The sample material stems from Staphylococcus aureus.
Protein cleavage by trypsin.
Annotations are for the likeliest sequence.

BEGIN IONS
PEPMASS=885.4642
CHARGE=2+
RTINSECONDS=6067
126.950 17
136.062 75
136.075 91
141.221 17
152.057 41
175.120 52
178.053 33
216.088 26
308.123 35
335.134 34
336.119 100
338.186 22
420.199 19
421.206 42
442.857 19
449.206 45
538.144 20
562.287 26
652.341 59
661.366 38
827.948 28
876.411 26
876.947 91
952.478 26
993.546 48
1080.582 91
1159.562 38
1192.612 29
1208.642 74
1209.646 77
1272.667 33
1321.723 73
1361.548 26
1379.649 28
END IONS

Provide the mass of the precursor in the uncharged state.
The m/z less the proton mass (1.00728), all multiplied by 2, is 1768.914 Da.

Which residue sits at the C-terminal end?
The residue is arginine (R).

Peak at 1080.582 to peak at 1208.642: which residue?
The residue matching the gap of 128.060 is glutamine (Q), residue mass 128.059.

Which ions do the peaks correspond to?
{"y1": 175.120, "y2": 338.186, "y5": 652.341, "y8": 993.546, "y9": 1080.582, "y10": 1208.642, "y11": 1321.723, "y11^2": 661.366, "y14^2": 827.948, "b3": 336.119, "b4": 449.206, "b5": 562.287, "a3": 308.123, "a4": 421.206, "p-NH3^2": 876.947, "imm Y": 136.075, "y10 isotope": 1209.646}

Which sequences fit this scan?
* N[+0.9840]GYILQSNKVSNIYR (confidence 99%)

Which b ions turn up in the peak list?
b3, b4 and b5.

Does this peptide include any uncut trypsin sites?
Cleavage did not occur after K9; the total is 1.

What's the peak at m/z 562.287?
The annotation at m/z 562.287 is b5, which stands for the first 5 residues (NGYIL), charge 1+.

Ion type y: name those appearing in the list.
y1, y2, y5, y8, y9, y10, y11 and y14.